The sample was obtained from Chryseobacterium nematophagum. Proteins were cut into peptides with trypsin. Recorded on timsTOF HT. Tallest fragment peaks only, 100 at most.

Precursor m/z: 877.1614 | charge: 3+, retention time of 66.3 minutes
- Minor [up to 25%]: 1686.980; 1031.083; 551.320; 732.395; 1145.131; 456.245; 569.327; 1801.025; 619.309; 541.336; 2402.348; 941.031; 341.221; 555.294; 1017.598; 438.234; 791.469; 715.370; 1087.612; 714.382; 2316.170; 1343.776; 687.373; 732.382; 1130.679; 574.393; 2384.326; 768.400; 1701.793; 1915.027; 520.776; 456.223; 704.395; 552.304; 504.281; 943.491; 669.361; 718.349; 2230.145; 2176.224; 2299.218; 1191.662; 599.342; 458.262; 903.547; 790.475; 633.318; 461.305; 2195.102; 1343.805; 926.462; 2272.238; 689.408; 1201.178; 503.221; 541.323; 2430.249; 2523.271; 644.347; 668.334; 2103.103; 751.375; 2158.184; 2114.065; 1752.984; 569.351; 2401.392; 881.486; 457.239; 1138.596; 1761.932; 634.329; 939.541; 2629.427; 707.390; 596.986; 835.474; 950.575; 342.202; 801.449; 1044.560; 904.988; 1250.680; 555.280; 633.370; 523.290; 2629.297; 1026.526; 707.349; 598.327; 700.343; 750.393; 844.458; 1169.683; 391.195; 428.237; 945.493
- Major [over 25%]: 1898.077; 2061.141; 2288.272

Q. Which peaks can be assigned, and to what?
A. y4 (461.305), y5 (574.393), y7 (790.475), y8 (903.547), y9 (1017.598), y10 (1130.679), y12 (1343.776), y15 (1686.980), y16 (1801.025), y17 (1898.077), y18 (2061.141), y18 2+ (1031.083), y19 2+ (1087.612), y20 (2288.272), y21 2+ (1201.178), b3 (342.202), b4 (456.245), b5 (569.327), b6 (732.395), b8 (943.491), y15-NH3 2+ (835.474), y17-NH3 2+ (941.031), b4-H2O (438.234), b5-H2O (551.320), b5-NH3 (552.304), b6-H2O (714.382), b6-NH3 (715.370), b8-NH3 (926.462), a5 (541.336), a6 (704.395), int(INL) (341.221), int(PNPF) (456.223), int(INLY) (504.281), int(PNPFV) (555.294)

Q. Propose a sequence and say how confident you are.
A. EVINLYPNPFVNVINITDISKVK
Probability: 95%

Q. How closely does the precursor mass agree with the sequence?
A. The error is +3.7 ppm, given a calculated m/z of 877.1582.

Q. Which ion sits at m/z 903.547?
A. m/z: 903.547 | Ion: y8 | Description: the last 8 residues (ITDISKVK), charge 1+

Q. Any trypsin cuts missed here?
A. Cleavage did not occur after K21; the total is 1.

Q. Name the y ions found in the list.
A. y4, y5, y7, y8, y9, y10, y12, y15, y16, y17, y18, y19, y20 and y21.